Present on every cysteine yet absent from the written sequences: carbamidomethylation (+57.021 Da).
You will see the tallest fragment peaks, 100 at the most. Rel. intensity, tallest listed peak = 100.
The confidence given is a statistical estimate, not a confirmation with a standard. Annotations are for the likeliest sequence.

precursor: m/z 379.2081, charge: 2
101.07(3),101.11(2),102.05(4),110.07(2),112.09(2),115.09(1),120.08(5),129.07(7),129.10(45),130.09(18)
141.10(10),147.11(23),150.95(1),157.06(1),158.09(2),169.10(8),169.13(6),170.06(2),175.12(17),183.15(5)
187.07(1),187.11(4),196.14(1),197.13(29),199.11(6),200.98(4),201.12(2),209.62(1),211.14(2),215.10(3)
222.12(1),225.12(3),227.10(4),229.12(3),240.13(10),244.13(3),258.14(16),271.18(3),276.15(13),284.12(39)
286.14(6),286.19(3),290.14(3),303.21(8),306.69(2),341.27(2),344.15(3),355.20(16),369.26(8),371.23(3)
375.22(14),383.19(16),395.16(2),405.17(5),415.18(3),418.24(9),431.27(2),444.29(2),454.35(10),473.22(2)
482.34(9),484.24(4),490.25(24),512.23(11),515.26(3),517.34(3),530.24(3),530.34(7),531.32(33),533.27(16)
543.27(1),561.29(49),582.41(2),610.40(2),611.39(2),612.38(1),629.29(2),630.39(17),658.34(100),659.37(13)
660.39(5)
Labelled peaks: 147.11 = y1 +K; 276.15 = y2 +E; 375.22 = y3 +V; 490.25 = y4 +D; 561.29 = y5 +A; 658.34 = y6 +P; 197.13 = b2 +VP; 383.19 = b4 +AD; 129.10 = y1-18; 130.09 = y1-17; 258.14 = y2-18; 473.22 = y4-17; 543.27 = y5-18; 169.13 = a2; 355.20 = a4; 141.10 = int(PA-28); 169.10 = int(PA); 187.07 = int(AD); 187.11 = int(DV-28); 201.12 = int(VE-28); 215.10 = int(DV); 229.12 = int(VE); 284.12 = int(PAD); 286.14 = int(ADV); 344.15 = int(DVE); 415.18 = int(ADVE); 512.23 = int(PADVE); 101.11 = Imm-K; 102.05 = Imm-E
Putative peptide: VPADVEK
Reliability: secure
Elemental formula: C33H56N8O12
Mass error: -0.2 ppm
Explained intensity: 64%
Bonds covered: 6 of 6
Observed mass: 756.402 Da

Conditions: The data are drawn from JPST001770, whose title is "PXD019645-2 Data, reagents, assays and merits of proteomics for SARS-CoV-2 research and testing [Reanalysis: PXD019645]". Enzyme used for proteolysis: trypsin. What were the spectra measured on? Orbitrap Fusion Lumos.